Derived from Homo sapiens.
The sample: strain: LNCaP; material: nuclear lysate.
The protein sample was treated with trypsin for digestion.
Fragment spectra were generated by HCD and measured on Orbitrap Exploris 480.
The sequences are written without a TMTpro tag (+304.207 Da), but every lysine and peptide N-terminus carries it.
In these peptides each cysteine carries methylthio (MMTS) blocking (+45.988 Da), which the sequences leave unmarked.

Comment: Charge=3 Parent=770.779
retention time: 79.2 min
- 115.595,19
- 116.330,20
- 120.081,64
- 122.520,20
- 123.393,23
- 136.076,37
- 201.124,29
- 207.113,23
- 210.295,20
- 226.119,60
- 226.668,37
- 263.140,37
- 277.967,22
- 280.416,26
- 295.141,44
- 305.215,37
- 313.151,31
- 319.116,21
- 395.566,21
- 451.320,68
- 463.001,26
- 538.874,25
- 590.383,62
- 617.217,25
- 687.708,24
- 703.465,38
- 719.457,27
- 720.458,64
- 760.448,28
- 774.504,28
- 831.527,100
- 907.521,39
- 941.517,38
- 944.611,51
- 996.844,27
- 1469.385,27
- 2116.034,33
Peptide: AITIAGIPQSIIECVK
Estimated probability: 0.90
Competing matches: n/a
Monoisotopic mass: 2309.3348 Da
Share of listed intensity explained: 38%
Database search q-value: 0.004
Protein match: Poly(rC)-binding protein 2 (PCBP2, Q15366)
Residues: 145-160
Residues the ladder does not order: A1-T3, P8-I11, I12-V15
Peak assignments:
internal-PQS-H2O: 295.141
intact tag: 305.215
internal-PQS: 313.151
y1: 451.320
b3: 590.383
b4: 703.465
b5: 774.504
b6: 831.527
y5: 941.517
b7: 944.611